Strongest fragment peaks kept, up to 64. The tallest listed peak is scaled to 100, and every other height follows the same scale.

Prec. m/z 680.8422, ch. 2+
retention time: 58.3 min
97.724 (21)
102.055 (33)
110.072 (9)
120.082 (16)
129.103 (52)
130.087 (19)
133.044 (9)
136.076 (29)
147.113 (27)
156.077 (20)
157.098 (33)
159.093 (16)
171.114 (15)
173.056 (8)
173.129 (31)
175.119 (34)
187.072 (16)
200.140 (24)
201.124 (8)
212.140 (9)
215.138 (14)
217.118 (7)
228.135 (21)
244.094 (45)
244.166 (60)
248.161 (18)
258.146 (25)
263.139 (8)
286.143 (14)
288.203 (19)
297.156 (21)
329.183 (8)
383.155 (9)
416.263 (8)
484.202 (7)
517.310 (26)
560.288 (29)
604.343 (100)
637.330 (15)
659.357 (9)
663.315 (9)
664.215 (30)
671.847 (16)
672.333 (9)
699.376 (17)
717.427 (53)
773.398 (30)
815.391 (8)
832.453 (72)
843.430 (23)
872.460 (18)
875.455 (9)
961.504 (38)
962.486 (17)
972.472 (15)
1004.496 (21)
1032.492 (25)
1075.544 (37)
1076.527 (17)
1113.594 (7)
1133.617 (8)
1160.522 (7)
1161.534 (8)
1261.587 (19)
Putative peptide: VGENEDLSTQLR
Probability correct: 0.99
PTMs: none | Precursor error: +5.0 ppm | Intensity explained: 40% | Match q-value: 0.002 | Protein match: Peptidase S1 domain-containing protein (NEMVEDRAFT_v1g85993, A7RLC0) | Protein positions: 153-164 | Protein's organism: Nematostella vectensis | Precursor neutral mass: 1359.670 Da
Fragment ions: 102.055 = imm E, 129.103 = a2, 157.098 = b2, 175.119 = y1, 258.146 = a3, 286.143 = b3, 288.203 = y2, 383.155 = b4-NH3, 416.263 = y3, 517.310 = y4, 604.343 = y5, 672.333 = prec-NH3^2+, 717.427 = y6, 832.453 = y7, 961.504 = y8, 1075.544 = y9

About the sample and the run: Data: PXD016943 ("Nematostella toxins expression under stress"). Sampled organism(s): Nematostella vectensis. Experimental condition: material: whole polyps (3 females pooled); strain: North Carolina population; treatment: control (20 °C, normal conditions). Digest: trypsin. Fragmentation by HCD; spectra measured on Q Exactive.